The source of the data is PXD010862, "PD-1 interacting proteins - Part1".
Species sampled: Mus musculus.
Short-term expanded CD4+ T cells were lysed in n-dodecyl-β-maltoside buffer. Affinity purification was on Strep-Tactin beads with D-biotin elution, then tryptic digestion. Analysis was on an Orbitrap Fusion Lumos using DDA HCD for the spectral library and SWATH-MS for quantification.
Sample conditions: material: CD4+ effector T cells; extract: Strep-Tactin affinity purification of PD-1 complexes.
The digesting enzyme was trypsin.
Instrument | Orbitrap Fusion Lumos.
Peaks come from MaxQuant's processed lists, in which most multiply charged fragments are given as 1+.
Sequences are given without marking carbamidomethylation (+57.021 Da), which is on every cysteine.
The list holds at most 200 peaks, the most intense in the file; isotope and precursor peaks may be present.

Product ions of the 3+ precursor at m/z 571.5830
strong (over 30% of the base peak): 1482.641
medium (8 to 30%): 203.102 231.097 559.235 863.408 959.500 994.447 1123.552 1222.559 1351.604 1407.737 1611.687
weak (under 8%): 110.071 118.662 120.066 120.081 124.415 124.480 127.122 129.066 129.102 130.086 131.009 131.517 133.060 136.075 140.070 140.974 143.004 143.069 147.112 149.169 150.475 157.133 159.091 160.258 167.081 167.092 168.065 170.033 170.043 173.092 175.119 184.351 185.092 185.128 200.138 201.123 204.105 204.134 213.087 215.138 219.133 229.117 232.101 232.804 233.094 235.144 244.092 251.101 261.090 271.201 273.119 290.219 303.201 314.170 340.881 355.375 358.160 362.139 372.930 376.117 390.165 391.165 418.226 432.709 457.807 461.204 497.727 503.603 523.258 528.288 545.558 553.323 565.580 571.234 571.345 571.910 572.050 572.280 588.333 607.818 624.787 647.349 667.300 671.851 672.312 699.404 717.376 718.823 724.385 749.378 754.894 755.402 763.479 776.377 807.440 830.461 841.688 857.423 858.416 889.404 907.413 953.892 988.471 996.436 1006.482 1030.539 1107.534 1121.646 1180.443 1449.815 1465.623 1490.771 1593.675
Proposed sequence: TEMEDLMSS[+27.9949]KDDVGK
Confidence: very likely, 85%
Other candidates: something else (long shot, 15%)
Modified residues: formylation on S9
Mass error: -0.5 ppm
Explained intensity: 57%
Bonds covered: 12 of 14
Protein: Myosin-9 (Myh9, Q8VDD5)
Residues: 1504-1518
Organism: Mus musculus
Precursor neutral mass: 1711.727 Da
Residues the ladder does not order: S9-D11
Marked peaks:
y1	147.11
y2	204.13
y3	303.20
y4	418.23
y7	776.38
y8	863.41
y9	994.45
y9²⁺	497.73
y10	1107.53
y11	1222.56
y12	1351.60
y13	1482.64
y14	1611.69
b2	231.10
b3	362.14
y1-H2O	129.10
y1-NH3	130.09
y12-H2O²⁺	667.30
y13-NH3	1465.62
y14-H2O	1593.68
b2-H2O	213.09
a2	203.10
precursor-H2O³⁺	565.58
DL-CO internal	201.12
DL internal	229.12
EM-CO internal	233.09
EM internal	261.09
EDL internal	358.16
MED internal	376.12
a2 iso1	204.11
b2 iso1	232.10